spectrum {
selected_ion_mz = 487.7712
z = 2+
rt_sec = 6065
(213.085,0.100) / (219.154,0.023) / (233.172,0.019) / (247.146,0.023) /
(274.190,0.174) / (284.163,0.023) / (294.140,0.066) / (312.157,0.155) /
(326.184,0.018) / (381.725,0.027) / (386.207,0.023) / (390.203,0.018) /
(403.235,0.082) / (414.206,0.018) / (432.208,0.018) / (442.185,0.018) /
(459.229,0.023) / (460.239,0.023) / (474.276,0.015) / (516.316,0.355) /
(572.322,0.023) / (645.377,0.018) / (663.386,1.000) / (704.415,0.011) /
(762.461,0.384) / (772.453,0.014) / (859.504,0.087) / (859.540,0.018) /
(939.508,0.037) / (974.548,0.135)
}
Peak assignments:
274.190: y2
403.235: y3
516.316: y4
663.386: y5
762.461: y6
381.725: y6^2
859.504: y7
213.085: b2
312.157: b3
459.229: b4
572.322: b5
386.207: y3-17
645.377: y5-18
294.140: b3-18
284.163: a3
247.146: VF internal
390.203: FLE internal
Candidates:
1. DPVFLEVR (0.99)
Modified residues: none
Matched intensity: 88%
Bonds covered: 6 of 7
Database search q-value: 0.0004
Protein match: Zona pellucida sperm-binding protein 4 (zp4.S, Q91673)
Position in protein: 340-347
Taxon: Xenopus laevis

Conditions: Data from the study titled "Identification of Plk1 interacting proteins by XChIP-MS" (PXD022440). Species sampled: Xenopus laevis. Recorded for this sample: material: chromatin immunoprecipitate from sperm nuclei replicated in egg extract; extract: formaldehyde cross-linked chromatin immunoprecipitation, in-gel tryptic digest. Protease: trypsin. Data were collected on TripleTOF 4600.